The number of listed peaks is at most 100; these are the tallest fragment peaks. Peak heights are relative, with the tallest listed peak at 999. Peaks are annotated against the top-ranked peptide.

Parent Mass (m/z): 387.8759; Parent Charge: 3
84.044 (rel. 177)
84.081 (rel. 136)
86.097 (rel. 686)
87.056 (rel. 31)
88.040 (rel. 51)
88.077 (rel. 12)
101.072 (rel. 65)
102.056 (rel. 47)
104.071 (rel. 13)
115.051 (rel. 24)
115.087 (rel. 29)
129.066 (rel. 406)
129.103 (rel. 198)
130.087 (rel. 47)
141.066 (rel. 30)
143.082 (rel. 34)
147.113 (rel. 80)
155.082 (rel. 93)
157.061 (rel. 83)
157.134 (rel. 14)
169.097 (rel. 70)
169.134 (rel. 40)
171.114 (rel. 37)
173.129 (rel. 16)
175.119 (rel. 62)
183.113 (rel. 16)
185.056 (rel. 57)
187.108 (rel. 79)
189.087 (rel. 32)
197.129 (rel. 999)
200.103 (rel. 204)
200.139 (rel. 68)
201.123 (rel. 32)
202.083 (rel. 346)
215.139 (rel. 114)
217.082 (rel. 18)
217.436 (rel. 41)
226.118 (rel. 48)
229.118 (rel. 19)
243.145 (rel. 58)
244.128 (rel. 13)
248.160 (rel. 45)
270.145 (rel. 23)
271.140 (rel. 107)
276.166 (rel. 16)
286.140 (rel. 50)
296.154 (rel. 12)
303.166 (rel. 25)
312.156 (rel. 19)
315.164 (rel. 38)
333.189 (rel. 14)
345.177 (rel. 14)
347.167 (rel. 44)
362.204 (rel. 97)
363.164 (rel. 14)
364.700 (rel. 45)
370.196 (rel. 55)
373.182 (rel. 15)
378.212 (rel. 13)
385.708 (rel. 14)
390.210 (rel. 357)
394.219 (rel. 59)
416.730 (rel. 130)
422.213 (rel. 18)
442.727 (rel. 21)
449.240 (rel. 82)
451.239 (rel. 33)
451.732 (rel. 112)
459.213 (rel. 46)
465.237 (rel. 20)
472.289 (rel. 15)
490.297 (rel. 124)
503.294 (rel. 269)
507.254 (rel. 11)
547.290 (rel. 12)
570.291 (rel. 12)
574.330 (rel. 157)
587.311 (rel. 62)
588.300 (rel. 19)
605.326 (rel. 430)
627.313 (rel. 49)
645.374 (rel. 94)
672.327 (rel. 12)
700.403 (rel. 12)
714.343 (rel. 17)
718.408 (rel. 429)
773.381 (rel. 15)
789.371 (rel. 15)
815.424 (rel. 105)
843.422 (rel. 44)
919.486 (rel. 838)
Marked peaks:
- imm(E-H2O), 84.04
- imm(K-NH3), 84.08
- imm(L/I), 86.10
- imm(N), 87.06
- imm(D), 88.04
- a1, 102.06
- y1-H2O, 129.10
- y1-NH3, 130.09
- y1, 147.11
- a2, 215.14
- y2, 248.16
- y5(2+), 303.17
- b3-H2O, 312.16
- internal ISN, 315.16
- y3-NH3, 345.18
- y3, 362.20
- y7(2+), 416.73
- y8-H2O(2+), 451.24
- y8-NH3(2+), 451.73
- y4-H2O, 472.29
- y4, 490.30
- y5-H2O, 587.31
- y5-NH3, 588.30
- y5, 605.33
- b6, 672.33
- y6-H2O, 700.40
- y6, 718.41
- y7-NH3, 815.42
- y8, 919.49
Ranking:
* EISNIDKNTK [0.99]
PTMs: none
Chemical formula: C48H84N14O19
Precursor error: +1.9 ppm
Intensity explained: 46%
Cleavages seen: 8 of 9
From protein: PMS1 protein homolog 1 (PMS1, P54277)
Protein positions: 424-433
Taxon: Homo sapiens

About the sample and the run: The sample was taken from Homo sapiens. The spectra come from peptides that were not subjected to protease digestion. Instrument = orbitrap.